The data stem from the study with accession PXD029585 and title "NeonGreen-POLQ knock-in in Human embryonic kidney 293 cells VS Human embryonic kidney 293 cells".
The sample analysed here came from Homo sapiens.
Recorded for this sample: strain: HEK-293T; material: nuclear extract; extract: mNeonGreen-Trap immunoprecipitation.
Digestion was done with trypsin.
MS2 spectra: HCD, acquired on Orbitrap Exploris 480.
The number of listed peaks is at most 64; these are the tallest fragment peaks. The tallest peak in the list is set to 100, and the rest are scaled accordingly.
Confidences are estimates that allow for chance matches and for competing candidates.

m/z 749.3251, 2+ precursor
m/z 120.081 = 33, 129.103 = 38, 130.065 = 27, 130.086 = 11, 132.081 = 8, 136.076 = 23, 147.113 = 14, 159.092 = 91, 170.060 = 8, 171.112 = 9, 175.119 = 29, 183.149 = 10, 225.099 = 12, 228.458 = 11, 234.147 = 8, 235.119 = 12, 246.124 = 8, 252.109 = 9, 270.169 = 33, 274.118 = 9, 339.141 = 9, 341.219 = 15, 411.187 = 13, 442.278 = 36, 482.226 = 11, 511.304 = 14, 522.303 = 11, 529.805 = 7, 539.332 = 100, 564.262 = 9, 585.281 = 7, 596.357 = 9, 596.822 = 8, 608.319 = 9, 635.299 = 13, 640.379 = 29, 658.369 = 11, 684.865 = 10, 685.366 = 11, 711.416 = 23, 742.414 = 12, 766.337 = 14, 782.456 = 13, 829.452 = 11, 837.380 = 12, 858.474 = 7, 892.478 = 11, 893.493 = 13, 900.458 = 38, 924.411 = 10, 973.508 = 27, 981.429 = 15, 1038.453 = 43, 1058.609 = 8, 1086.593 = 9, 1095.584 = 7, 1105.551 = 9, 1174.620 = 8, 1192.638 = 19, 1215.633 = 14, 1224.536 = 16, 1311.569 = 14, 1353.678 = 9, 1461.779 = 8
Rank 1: WSWGGSAMANSESK (0.99)
Theoretical neutral mass: 1496.6354 Da; Precursor error: +0.1 ppm; Intensity explained: 29%; Backbone bonds with an ion: 11 of 13; Protein match: MAP7 domain-containing protein 3 (MAP7D3, Q8IWC1); Position in protein: 164-177; Species: Homo sapiens; Neutral mass: 1496.636 Da
Peak annotations: 129.103 [y1-H2O], 130.086 [y1-NH3], 147.113 [y1], 159.092 [Imm-W], 234.147 [y2], 246.124 [a2], 274.118 [b2], 564.262 [y5], 635.299 [y6], 766.337 [y7], 837.380 [y8], 924.411 [y9], 981.429 [y10], 1038.453 [y11], 1224.536 [y12], 1311.569 [y13]